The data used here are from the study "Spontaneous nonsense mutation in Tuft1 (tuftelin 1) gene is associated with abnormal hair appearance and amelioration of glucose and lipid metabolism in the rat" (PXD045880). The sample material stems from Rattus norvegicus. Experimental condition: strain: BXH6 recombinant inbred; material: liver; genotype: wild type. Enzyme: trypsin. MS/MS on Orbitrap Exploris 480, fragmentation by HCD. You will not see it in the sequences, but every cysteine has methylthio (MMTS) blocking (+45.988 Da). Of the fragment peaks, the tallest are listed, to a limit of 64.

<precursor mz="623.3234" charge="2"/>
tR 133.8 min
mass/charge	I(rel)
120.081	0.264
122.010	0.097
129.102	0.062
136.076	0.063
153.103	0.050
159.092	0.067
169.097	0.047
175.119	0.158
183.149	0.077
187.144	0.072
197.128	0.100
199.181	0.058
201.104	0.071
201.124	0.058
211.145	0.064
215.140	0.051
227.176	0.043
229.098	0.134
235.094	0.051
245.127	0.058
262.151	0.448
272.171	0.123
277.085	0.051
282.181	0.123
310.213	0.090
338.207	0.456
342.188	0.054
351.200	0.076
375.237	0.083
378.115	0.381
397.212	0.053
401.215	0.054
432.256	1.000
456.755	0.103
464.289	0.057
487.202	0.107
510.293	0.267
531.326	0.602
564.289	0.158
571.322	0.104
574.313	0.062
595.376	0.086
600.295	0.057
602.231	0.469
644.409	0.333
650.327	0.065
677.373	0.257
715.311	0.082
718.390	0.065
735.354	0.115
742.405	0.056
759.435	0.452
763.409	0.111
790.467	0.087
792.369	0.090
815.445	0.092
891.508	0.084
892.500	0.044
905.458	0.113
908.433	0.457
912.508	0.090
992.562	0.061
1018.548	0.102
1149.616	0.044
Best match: (-17.03)-QLLCDLVGISR (99%)
Elemental formula: C53H92N14O16S2; Bonds covered: 8 of 10; Measured neutral mass: 1244.632 Da
Marked peaks: 432.256 (y4), 531.326 (y5), 602.231 (b5), 908.433 (y8), 338.207 (b3), 759.435 (y7), 262.151 (y2), 378.115 (internal-LCD), 644.409 (y6), 175.119 (y1), 487.202 (b4), 197.128 (a2), 310.213 (a3), 375.237 (y3), 715.311 (b6), 199.181 (internal-LL-CO), 245.127 (y2-NH3), 201.124 (internal-IS), 742.405 (y7-NH3), 227.176 (internal-LL)